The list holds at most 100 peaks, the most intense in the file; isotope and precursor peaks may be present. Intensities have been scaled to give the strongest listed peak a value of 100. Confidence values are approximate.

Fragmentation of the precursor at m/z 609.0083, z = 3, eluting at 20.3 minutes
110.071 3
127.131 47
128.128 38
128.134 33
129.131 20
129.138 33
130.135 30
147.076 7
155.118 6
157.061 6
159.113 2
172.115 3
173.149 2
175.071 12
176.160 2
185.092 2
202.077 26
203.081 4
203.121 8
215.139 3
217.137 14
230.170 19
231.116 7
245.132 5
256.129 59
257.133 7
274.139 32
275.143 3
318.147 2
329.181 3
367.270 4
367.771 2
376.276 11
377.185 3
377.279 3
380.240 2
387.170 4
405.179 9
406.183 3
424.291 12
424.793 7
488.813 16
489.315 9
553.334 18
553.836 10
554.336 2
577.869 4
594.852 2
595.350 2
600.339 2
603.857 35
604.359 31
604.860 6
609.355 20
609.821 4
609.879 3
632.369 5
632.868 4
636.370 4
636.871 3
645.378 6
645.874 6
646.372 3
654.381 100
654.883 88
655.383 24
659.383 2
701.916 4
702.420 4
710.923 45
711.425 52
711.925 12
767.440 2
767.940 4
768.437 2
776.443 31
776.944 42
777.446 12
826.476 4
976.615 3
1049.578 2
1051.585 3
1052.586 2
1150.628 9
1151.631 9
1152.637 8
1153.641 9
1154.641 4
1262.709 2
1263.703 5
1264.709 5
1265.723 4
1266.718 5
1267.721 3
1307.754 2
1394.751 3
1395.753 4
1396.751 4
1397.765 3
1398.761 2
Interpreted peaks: y1 (376.276); y2++ (367.270); y3++ (424.291); y4 (976.615); y4++ (488.813); y5++ (553.334); y6++ (603.857); y7 (1307.754); y7++ (654.381); y8++ (710.923); y9++ (776.443); b2 (175.071); b3 (274.139); b4 (405.179); y6-H2O++ (594.852); y6-NH3++ (595.350); y7-H2O++ (645.378); y8-H2O++ (701.916); y9-H2O++ (767.440); b2-H2O (157.061); b3-H2O (256.129); b4-H2O (387.170); a2 (147.076); a4 (377.185); internal-VM-CO (203.121); internal-IT (215.139); internal-MI-CO (217.137); internal-VM (231.116); internal-MI (245.132); internal-SVM (318.147); tag ion (230.170); tag reporter (127.131); tag reporter (128.128); tag reporter (128.134); tag reporter (129.131); tag reporter (129.138); tag reporter (130.135); b3-H2O iso1 (257.133); b3 iso1 (275.143); y2++ iso1 (367.771); y1 iso1 (377.279); b4 iso1 (406.183); y3++ iso1 (424.793); y4++ iso1 (489.315); y5++ iso1 (553.836); y5++ iso2 (554.336); y6++ iso1 (604.359); y6++ iso2 (604.860); y7-H2O++ iso1 (645.874); y7-H2O++ iso2 (646.372); y7++ iso1 (654.883); y7++ iso2 (655.383); y8-H2O++ iso1 (702.420); y8++ iso1 (711.425); y8++ iso2 (711.925); y9-H2O++ iso1 (767.940); y9-H2O++ iso2 (768.437); y9++ iso1 (776.944); y9++ iso2 (777.446)
Rank 1: SSVMITTEENK[TMT6plex]K[TMT6plex]
Chance of being right: 99%
Modified residues: a TMT 6/10/11-plex tag on K11 and a TMT 6/10/11-plex tag on K12; Elemental formula: C72[13C]8H139N17[15N]2O26S; Error: -2.1 ppm; Share of listed intensity explained: 84%; Bond coverage: 10 of 11; Protein match: MBL fold metallo-hydrolase (EG352_21405, A0AAD0Z0Q2); Location: 36-47; Precursor neutral mass: 1824.003 Da; Residues whose order the peaks leave open: none

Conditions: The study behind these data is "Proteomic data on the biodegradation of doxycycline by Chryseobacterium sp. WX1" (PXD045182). The biological source of the sample is Chryseobacterium sp. P567. Sample conditions: strain: WX1; material: cells; time: 24 h; medium: doxycycline degradation medium. Proteolytic enzyme: trypsin. Spectra were acquired by HCD fragmentation; the instrument was Orbitrap Exploris 480.